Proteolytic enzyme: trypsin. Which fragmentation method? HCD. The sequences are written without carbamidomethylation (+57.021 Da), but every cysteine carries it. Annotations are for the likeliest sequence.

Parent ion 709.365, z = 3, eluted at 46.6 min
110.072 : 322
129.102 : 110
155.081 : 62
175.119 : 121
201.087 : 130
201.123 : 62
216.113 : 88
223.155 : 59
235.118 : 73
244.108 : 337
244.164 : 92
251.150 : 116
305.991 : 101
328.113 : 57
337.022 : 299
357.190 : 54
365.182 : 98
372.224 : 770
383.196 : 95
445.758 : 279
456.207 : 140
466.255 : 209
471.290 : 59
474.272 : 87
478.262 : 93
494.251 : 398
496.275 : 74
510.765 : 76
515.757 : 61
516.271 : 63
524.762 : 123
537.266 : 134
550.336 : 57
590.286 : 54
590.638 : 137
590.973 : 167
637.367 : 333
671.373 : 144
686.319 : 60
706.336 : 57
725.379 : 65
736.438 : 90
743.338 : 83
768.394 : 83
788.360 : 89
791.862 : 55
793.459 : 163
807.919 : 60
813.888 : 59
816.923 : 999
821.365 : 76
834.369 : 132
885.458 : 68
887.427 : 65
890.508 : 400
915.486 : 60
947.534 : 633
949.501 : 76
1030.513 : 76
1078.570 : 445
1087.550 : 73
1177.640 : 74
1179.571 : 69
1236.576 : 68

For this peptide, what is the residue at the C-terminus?
Residue: arginine (R).

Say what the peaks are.
175.119 [y1 +R], 550.336 [y4 +YLV], 637.367 [y5 +S], 736.438 [y6 +V], 793.459 [y7 +G], 890.508 [y8 +P], 445.758 [y8^2], 947.534 [y9 +G], 474.272 [y9^2], 1078.570 [y10 +M], 1177.640 [y11 +V], 768.394 [y14^2 +N(deam)DK], 816.923 [y15^2 +P], 885.458 [y16^2 +H], 590.638 [y16^3], 244.108 [b2 +GW], 357.190 [b3 +L], 494.251 [b4 +H], 706.336 [b6 +PN(deam)], 821.365 [b7 +D], 524.762 [b9^2 +KV], 1179.571 [b10 +M], 590.286 [b10^2], 1236.576 [b11 +G], 807.919 [y15-H2O^2], 1030.513 [b9-H2O], 515.757 [b9-H2O^2], 216.113 [a2], 466.255 [a4], 155.081 [int. GP], 223.155 [int. LH-CO], 235.118 [int. HP], 251.150 [int. LH], 328.113 [int. PN(deam)D], 456.207 [int. PN(deam)DK], 686.319 [int. PN(deam)DKVM], 110.072 [immonium H], 590.973 [y16^3 13C]

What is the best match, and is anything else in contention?
GWLHPN(deam)DKVMGPGVSYLVR [secure, 99%]